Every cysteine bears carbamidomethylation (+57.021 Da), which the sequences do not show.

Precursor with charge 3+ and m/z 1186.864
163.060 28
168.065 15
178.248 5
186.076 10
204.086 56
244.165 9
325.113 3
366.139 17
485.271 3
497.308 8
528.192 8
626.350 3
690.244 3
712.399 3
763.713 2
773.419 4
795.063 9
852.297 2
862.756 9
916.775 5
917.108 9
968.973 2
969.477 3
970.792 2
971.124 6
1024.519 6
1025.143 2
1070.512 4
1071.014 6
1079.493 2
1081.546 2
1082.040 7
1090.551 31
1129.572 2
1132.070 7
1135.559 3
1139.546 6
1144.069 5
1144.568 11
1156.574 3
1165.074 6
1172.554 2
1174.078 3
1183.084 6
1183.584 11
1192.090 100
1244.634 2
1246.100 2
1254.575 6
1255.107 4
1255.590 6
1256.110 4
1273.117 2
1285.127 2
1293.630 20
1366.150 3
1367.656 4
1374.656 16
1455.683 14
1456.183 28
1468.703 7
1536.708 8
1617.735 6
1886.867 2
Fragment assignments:
- 244.165: y2 +PK
- 497.308: y5 +GPV
- 626.350: y6 +E
- 773.419: y7 +F
- 1024.519: y9 +NH
- 1139.546: y10 +D
- 1254.575: y11 +D
- 1367.656: y12 +L
- 1468.703: y13 +T
- 969.477: y17(2+)
- 485.271: b5
- 712.399: b7 +NL
- 1156.574: b11
- 968.973: b18(2+)
- 168.065: oxonium HexNAc-2H2O
- 186.076: oxonium HexNAc-H2O
- 204.086: oxonium HexNAc
- 366.139: oxonium HexHexNAc
- 528.192: oxonium Hex2HexNAc
- 795.063: Y1(3+)
- 862.756: Y2(3+)
- 916.775: Y3(3+)
- 970.792: Y4(3+)
- 1090.551: Y0(2+)
- 1192.090: Y1(2+)
- 1293.630: Y2(2+)
- 1374.656: Y3(2+)
- 1455.683: Y4(2+)
- 1536.708: Y5(2+)
- 917.108: Y3(3+) iso1
- 971.124: Y4(3+) iso1
- 1456.183: Y4(2+) iso1
Matches:
1. GGKLEN[+1378.4757]LTLDDNHFEGPVPK	strong, 90%
Explained intensity: 73%
Cleavages seen: 11 of 19
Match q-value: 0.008
Order not fixed by the main ion series: G1-K3, L4-E5, N6-L7, N12-H13, G16-V18, P19-K20

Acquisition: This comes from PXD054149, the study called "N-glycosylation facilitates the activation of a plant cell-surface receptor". Species of origin: Arabidopsis thaliana. The sample: material: seedlings, MIK2-HA gel band; genotype: 35S::MIK2-HA overexpression; time: 2 weeks; medium: 1/2 MS plates; extract: anti-HA immunoprecipitation, in-gel trypsin digest. Proteins were digested with trypsin. Spectra were acquired by HCD fragmentation; the instrument was Orbitrap Fusion Lumos.